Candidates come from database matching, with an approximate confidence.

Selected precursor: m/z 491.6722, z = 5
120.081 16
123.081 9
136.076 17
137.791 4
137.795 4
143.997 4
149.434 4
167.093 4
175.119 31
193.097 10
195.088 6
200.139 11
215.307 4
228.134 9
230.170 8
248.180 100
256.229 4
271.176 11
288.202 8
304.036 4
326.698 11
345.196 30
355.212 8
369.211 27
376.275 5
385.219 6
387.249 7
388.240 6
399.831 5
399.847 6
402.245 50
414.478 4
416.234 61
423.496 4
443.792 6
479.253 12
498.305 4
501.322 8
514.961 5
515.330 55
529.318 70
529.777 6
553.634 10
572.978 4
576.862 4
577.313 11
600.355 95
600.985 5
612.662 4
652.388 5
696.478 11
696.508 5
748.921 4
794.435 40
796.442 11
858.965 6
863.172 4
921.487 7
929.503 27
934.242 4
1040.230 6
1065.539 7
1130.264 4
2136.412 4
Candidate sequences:
#1 [+229.1629]-DAIAM[+15.9949]RPQPWIRVNASLNR isolated at M+1 (0.55)
#2 [+229.1629]-DAIAM[+15.9949]RPQPWIRVN[+0.9840]ASLNR (0.10)
Ion assignments (top candidate):
- 175.119: y1
- 230.170: tag ion
- 345.196: b1
- 385.219: y3-NH3
- 388.240: a2
- 402.245: y3
- 416.234: b2
- 501.322: a3
- 529.318: b3
- 600.355: b4
- 652.388: internal-PWIRV

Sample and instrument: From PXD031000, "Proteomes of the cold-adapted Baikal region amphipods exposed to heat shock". Sample details: organism: Eulimnogammarus cyaneus; material: whole body; mixed conditions: heat shock (24.6 °C, 24 h), control 6 °C before and after exposition, pooled reference. The digesting enzyme was trypsin. The data come from Q Exactive. Fragment m/z values are singly charged equivalents where a charge could be assigned, and as recorded otherwise.